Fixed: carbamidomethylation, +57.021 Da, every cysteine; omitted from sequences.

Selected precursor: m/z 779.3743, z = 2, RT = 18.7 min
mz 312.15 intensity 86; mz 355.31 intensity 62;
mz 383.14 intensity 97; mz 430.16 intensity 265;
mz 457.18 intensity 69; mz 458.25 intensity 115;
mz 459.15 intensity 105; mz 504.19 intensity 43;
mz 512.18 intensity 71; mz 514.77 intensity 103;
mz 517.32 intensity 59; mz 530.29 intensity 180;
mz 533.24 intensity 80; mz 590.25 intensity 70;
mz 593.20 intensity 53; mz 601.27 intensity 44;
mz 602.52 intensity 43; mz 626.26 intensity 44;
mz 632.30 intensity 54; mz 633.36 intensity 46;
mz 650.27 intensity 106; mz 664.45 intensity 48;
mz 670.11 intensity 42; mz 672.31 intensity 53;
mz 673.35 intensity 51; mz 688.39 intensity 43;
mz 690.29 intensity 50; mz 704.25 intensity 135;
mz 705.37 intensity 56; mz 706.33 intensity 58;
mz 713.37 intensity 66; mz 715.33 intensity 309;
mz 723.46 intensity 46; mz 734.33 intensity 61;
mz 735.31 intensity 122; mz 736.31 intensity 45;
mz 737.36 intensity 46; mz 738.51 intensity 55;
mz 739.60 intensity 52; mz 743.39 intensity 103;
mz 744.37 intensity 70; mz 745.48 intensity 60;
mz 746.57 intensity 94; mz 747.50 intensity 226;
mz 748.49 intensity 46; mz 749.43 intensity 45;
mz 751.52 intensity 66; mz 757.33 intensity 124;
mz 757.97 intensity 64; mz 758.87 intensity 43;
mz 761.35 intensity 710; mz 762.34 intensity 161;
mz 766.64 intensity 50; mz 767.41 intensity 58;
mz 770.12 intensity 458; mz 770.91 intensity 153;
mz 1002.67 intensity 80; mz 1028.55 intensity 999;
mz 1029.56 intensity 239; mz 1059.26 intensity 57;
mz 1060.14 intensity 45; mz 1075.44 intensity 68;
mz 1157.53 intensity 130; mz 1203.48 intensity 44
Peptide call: EEAAEPGEQLQTQK
Est. probability: 90%
Mods: none
Calculated monoisotopic mass: 1556.7318 Da
Share of listed intensity explained: 39%
Neutral mass: 1556.734 Da
Peptide ends: one end was not made by the enzyme
Labelled peaks:
| m/z | ion |
|---|---|
| 1028.55 | y9 |
| 770.12 | precursor-18^2 |
| 715.33 | y13^2 |
| 1029.56 | y9 isotope |
| 530.29 | b5 |
| 1157.53 | y10 |
| 650.27 | y12^2 |
| 514.77 | y9^2 |
| 383.14 | b4-18 |
| 312.15 | b3-18 |
| 512.18 | b5-18 |
| 504.19 | y4 |

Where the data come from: Recorded for this sample: run type: standard; material: synthetic tryptic peptide pool. Acquisition details: instrument Orbitrap Fusion ETD, fragmentation CID. Fragments were measured at unit resolution, so match them within 0.5 m/z. Material: synthetic peptides.